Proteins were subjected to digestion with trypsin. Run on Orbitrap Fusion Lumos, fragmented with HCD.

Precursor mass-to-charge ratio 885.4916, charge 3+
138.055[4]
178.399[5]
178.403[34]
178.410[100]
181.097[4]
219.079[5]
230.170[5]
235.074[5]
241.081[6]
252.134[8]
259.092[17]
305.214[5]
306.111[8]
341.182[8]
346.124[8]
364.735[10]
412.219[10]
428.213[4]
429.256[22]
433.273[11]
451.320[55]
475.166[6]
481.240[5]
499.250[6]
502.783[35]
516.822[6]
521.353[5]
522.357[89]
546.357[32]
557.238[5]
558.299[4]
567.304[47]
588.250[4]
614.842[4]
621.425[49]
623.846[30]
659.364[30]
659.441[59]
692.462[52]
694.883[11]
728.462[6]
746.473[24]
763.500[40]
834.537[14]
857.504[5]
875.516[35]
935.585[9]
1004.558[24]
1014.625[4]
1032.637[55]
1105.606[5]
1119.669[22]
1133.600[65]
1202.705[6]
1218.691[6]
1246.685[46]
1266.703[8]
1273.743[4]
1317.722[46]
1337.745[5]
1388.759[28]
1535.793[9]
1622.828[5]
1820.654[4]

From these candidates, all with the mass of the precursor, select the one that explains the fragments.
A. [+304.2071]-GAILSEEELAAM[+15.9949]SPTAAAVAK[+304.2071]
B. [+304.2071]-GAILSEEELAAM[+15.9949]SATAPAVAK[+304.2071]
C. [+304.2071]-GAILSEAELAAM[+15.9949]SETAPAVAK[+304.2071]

Answer: A ([+304.2071]-GAILSEEELAAM[+15.9949]SPTAAAVAK[+304.2071]). Matched b and y ion counts: 24 for A, 21 for B and 9 for C.

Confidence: high, 99%
Peak labels: 451.320: y1; 522.357: y2; 621.425: y3; 692.462: y4; 763.500: y5; 834.537: y6; 935.585: y7; 1032.637: y8; 516.822: y8++; 1119.669: y9; 1266.703: y10; 1337.745: y11; 433.273: b2; 546.357: b3; 659.441: b4; 746.473: b5; 875.516: b6; 1004.558: b7; 1133.600: b8; 1246.685: b9; 1317.722: b10; 1388.759: b11; 1535.793: b12; 1622.828: b13; 1014.625: y8-H2O; 1202.705: y10-CH4SO; 1273.743: y11-CH4SO; 728.462: b5-H2O; 857.504: b6-H2O; 1105.606: a8; 1218.691: a9; 219.079: int AM[+15.9949]; 235.074: int M[+15.9949]S; 241.081: int EE-H2O; 259.092: int EE; 306.111: int AM[+15.9949]S; 341.182: int PTAA; 346.124: int SEE; 412.219: int PTAAA; 475.166: int SEEE; 305.214: whole tag